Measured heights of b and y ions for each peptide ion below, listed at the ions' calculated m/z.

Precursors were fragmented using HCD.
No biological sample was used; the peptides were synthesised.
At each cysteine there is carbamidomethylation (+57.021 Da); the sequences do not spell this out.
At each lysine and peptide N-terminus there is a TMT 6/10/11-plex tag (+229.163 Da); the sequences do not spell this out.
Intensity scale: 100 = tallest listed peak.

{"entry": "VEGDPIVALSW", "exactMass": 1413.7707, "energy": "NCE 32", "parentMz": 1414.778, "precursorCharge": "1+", "ions": [[329.239,6,"b1"],[458.281,9,"b2"],[515.303,3,"b3"],[630.330,100,"b4"],[727.382,8,"b5"],[785.456,2,"y7"],[840.466,32,"b6"],[939.535,36,"b7"],[1010.572,36,"b8"],[1123.656,19,"b9"],[1210.688,8,"b10"]]}

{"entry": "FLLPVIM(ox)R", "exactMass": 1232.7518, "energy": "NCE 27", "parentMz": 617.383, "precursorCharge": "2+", "ions": [[175.119,31,"y1"],[377.239,56,"b1"],[490.323,56,"b2"],[603.407,100,"b3"],[631.360,63,"y5"],[744.444,27,"y6"],[799.528,36,"b5"],[857.528,33,"y7"],[912.612,42,"b6"],[1059.647,19,"b7"]]}

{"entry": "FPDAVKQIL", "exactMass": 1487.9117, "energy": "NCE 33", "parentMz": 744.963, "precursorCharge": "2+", "ions": [[377.239,100,"b1"],[556.847,8,"y8²⁺"],[558.845,15,"b6²⁺"],[589.318,38,"b3"],[622.874,46,"b7²⁺"],[679.416,54,"b8²⁺"],[730.502,15,"y4"],[759.424,8,"b5"],[900.608,31,"y6"],[1112.688,62,"y8"]]}

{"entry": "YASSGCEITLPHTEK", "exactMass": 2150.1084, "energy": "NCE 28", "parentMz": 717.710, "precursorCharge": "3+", "ions": [[372.216,15,"y4²⁺"],[376.276,8,"y1"],[393.234,2,"b1"],[420.742,100,"y5²⁺"],[464.271,5,"b2"],[477.285,10,"y6²⁺"],[505.318,10,"y2"],[527.808,8,"y7²⁺"],[551.303,2,"b3"],[584.350,8,"y8²⁺"],[606.366,27,"y3"],[638.335,2,"b4"],[695.356,8,"b5"],[743.425,15,"y4"],[773.382,8,"b12²⁺"],[823.906,5,"b13²⁺"],[840.478,92,"y5"],[855.387,8,"b6"],[953.562,5,"y6"],[984.429,25,"b7"],[1054.609,5,"y7"],[1097.513,8,"b8"],[1198.561,18,"b9"],[1311.645,20,"b10"]]}

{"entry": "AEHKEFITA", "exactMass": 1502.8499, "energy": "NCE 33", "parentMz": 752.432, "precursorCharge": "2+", "ions": [[191.103,2,"y2"],[301.207,11,"b1"],[430.250,18,"b2"],[462.787,14,"b4²⁺"],[527.308,39,"b5²⁺"],[567.309,8,"b3"],[600.843,76,"b6²⁺"],[602.332,1,"y8²⁺"],[657.385,100,"b7²⁺"],[707.908,36,"b8²⁺"],[937.556,5,"y6"],[1074.615,8,"y7"],[1200.678,1,"b6"],[1203.657,4,"y8"]]}

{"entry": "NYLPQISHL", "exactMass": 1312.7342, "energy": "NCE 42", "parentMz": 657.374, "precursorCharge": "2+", "ions": [[269.161,35,"y2"],[344.213,32,"b1"],[356.193,12,"y3"],[469.277,2,"y4"],[507.276,89,"b2"],[620.361,100,"b3"],[694.388,3,"y6"],[717.413,3,"b4"],[845.472,25,"b5"],[958.556,3,"b6"],[1045.588,2,"b7"]]}

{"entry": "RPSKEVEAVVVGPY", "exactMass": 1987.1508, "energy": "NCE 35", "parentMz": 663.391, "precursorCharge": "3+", "ions": [[279.134,56,"y2"],[336.155,24,"y3"],[386.271,4,"b1"],[435.224,2,"y4"],[528.832,4,"b5²⁺"],[578.366,2,"b6²⁺"],[642.887,20,"b7²⁺"],[678.406,57,"b8²⁺"],[727.940,100,"b9²⁺"],[777.474,71,"b10²⁺"],[827.009,17,"b11²⁺"],[855.519,20,"b12²⁺"],[1355.805,2,"b8"],[1454.873,2,"b9"],[1553.942,2,"b10"]]}